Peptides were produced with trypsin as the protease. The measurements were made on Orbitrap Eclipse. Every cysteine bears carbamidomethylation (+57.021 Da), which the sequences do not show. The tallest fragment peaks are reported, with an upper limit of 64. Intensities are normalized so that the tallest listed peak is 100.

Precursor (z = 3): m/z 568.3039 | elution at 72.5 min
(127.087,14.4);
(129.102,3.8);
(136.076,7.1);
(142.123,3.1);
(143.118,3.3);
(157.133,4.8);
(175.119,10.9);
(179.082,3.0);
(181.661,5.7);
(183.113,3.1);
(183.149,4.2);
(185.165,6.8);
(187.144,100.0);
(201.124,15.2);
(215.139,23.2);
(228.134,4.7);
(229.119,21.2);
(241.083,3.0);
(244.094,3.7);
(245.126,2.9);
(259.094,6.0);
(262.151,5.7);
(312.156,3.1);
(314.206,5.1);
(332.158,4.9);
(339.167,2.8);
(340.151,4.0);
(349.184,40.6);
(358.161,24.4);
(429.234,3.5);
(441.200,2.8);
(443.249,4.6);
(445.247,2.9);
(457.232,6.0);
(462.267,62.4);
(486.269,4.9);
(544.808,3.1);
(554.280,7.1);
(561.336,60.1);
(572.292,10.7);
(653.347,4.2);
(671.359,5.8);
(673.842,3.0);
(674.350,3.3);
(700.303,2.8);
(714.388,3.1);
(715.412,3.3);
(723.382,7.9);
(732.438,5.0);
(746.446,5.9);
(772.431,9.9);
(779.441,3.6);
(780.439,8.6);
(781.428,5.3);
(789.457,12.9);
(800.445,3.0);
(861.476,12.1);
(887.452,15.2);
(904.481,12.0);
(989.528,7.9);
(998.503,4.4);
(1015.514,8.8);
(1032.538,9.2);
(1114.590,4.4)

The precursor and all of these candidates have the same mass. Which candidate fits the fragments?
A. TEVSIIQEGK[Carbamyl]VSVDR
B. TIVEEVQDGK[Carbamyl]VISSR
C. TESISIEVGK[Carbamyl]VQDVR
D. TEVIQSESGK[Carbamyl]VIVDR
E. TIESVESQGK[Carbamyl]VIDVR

B; TIVEEVQDGK[Carbamyl]VISSR.

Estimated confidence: 0.90
Marked peaks: 187.144 is a2, 462.267 is y4, 561.336 is y5, 349.184 is y3, 358.161 is int VEE, 215.139 is b2, 229.119 is int VE, 887.452 is y8-NH3, 201.124 is int IS, 789.457 is y7, 904.481 is y8, 175.119 is y1, 572.292 is b5, 772.431 is y7-NH3, 1032.538 is y9, 1015.514 is y9-NH3, 554.280 is b5-H2O, 259.094 is int EE, 457.232 is int VEEV, 671.359 is b6, 262.151 is y2, 314.206 is b3, 732.438 is y6, 332.158 is y3-NH3, 228.134 is int VQ, 443.249 is b4, 1114.590 is y10-NH3, 653.347 is b6-H2O, 340.151 is int VEE-H2O, 244.094 is int QD, 715.412 is y6-NH3, 183.113 is int IS-H2O, 241.083 is int EE-H2O, 245.126 is y2-NH3